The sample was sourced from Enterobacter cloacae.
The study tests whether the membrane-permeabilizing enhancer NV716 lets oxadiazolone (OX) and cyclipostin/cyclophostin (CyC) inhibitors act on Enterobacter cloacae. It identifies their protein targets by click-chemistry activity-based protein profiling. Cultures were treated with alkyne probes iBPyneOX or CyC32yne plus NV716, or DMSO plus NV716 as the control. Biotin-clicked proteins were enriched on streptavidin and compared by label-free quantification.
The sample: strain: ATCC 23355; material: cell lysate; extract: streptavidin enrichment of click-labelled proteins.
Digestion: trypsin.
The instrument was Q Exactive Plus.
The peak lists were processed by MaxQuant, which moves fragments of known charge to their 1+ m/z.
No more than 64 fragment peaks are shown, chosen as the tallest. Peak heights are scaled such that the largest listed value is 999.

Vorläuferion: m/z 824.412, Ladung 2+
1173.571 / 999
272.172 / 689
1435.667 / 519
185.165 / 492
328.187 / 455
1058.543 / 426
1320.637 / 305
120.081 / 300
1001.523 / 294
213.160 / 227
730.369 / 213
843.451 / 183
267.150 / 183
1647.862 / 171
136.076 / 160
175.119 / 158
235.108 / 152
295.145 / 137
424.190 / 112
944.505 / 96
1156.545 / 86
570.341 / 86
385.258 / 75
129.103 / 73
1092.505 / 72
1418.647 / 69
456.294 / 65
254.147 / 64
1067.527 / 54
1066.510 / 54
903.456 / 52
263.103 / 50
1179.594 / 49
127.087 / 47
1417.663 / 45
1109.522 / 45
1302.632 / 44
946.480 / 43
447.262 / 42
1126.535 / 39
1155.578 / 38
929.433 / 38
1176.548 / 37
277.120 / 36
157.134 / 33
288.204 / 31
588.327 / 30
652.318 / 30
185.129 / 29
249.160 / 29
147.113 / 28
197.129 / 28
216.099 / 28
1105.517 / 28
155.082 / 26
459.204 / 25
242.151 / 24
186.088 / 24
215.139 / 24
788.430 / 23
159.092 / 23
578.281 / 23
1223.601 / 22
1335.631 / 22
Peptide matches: {"LVDFN[Deamidated]GGTLC[Carbamidomethyl]NAIPR": "firm"}
Calculated monoisotopic mass: 1646.8086 Da; Matched intensity: 77%; Backbone bonds with an ion: 13 of 14; Order not fixed by the main ion series: L1-V2
Annotation:
- 1173.57: y11
- 272.17: y2
- 1435.67: y13
- 185.17: a2
- 328.19: b3
- 1058.54: y10
- 1320.64: y12
- 120.08: immonium F
- 1001.52: y9
- 213.16: b2
- 730.37: y6
- 843.45: y7
- 175.12: y1
- 235.11: int DF-CO
- 944.51: y8
- 1156.55: y11-NH3
- 570.34: y5
- 385.26: y3
- 1418.65: y13-NH3
- 456.29: y4
- 263.10: int DF
- 1417.66: y13-H2O
- 1302.63: y12-H2O
- 157.13: int AI-CO
- 185.13: int AI
- 197.13: int TL-H2O
- 216.10: int GGT
- 459.20: int LC[Carbamidomethyl]NA
- 186.09: int NA
- 215.14: int TL
- 578.28: y11-H2O++